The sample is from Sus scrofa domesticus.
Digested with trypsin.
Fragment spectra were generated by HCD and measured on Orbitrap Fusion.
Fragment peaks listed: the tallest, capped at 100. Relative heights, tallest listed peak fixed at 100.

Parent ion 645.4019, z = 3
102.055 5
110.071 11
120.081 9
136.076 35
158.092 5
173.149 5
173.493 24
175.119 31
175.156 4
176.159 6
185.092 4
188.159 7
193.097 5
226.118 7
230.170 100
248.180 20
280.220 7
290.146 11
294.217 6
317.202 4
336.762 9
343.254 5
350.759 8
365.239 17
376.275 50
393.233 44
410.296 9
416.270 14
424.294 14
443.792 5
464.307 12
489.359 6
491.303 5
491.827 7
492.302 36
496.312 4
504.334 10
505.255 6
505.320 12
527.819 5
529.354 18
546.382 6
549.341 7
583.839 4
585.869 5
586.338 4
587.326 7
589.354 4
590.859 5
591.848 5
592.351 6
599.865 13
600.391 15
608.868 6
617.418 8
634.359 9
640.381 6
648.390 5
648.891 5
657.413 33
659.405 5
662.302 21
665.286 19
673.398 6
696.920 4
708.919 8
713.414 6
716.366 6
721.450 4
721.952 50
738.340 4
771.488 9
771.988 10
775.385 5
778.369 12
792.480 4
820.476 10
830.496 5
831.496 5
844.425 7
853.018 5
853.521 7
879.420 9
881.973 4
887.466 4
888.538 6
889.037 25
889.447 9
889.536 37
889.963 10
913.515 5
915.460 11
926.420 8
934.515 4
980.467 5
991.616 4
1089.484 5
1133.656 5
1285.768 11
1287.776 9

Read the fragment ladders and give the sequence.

Since the precursor at m/z 645.4019 has charge 3+, its neutral mass is 1933.184 Da.

Reading from the C-terminal end, the y series starts at water plus a proton (19.018):
y1 376.275: +357.257 = K(+229.16)
y2 505.320: +129.045 = E
y3 634.359: +129.039 = E
y4 991.616: +357.257 = K(+229.16)
From the last y ion up to MH+: 942.58 = an open gap

Reading the b ions from the N-terminus, with a proton (1.007) as the start:
b1 393.233: +392.226 = Y with the terminal +229.16
b2 492.302: +99.069 = V
b3 589.354: +97.052 = P
b5 830.496: +241.142 = maybe L/I + Q; order not shown

Between the cleavages of b 830.496 and y 991.616, by the precursor mass: 113.09 = L/I

That gives (+229.16)-YVP(241.142 Da)LK(+229.16)EEK(+229.16); these steps do not settle the rest. L stands for leucine or isoleucine, which have the same mass.

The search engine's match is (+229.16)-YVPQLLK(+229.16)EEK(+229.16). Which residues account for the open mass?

241.142: QL, 241.143 by calculation
The peptide's calculated mass is 1933.186 Da.

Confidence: very strong
Ion assignments:
y1+ 376.275
y2+ 505.320
y3+ 634.359
y4+ 991.616
y4++ 496.312
y8++ 721.952
y9++ 771.488
b1+ 393.233
b2+ 492.302
b3+ 589.354
b5+ 830.496
y6-H2O++ 600.391
a1+ 365.239
a2+ 464.307
immonium E 102.055
immonium Y 136.076
cleaved tag 230.170
y9++ isotope 771.988
b5+ isotope 831.496